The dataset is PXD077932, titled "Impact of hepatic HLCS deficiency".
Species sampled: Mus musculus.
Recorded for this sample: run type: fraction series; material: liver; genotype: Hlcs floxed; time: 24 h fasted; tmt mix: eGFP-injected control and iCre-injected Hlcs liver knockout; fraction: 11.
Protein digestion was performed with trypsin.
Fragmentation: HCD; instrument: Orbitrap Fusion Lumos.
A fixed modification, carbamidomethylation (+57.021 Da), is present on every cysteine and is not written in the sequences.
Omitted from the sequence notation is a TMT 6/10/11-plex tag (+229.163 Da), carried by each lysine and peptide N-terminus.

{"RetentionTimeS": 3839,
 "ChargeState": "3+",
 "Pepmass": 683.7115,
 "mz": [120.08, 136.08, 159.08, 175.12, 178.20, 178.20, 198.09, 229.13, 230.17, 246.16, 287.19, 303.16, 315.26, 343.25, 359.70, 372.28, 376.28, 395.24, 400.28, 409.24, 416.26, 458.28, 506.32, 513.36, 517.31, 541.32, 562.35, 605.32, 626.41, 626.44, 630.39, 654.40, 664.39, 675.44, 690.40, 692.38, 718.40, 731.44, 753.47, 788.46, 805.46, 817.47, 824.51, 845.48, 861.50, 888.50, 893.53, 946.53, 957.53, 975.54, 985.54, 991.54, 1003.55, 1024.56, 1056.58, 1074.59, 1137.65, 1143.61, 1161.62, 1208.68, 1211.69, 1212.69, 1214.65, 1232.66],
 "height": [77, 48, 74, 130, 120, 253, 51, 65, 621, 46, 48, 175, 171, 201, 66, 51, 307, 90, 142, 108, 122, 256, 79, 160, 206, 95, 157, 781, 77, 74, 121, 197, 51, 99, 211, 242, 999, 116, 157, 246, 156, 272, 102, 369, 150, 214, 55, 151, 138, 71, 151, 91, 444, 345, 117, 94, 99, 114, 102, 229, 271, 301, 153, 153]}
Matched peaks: 175.12: y1 | 246.16: y2 | 416.26: y4 | 517.31: y5 | 630.39: y6 | 731.44: y7 | 788.46: y8 | 845.48: y9 | 946.53: y10 | 1003.55: y11 | 1074.59: y12 | 1161.62: y13 | 1232.66: y14 | 343.25: b1 | 458.28: b2 | 605.32: b3 | 718.40: b4 | 817.47: b5 | 888.50: b6 | 975.54: b7 | 229.13: y2-NH3 | 985.54: y11-H2O | 1056.58: y12-H2O | 1143.61: y13-H2O | 1214.65: y14-H2O | 541.32: b3-CH4SO | 654.40: b4-CH4SO | 753.47: b5-CH4SO | 824.51: b6-CH4SO | 957.53: b7-H2O | 315.26: a1 | 690.40: a4 | 159.08: internal-AS | 230.17: cleaved tag
Best candidate: LDM(ox)LVASAGTGGTITGIAR 0.99
PTMs: oxidation on M3 | Monoisotopic mass: 2048.1139 Da | Backbone bonds with an ion: 17 of 18 | From protein: Cystathionine beta-synthase (Cbs, Q91WT9) | Position in protein: 245-263 | Species: Mus musculus | Precursor neutral mass: 2048.113 Da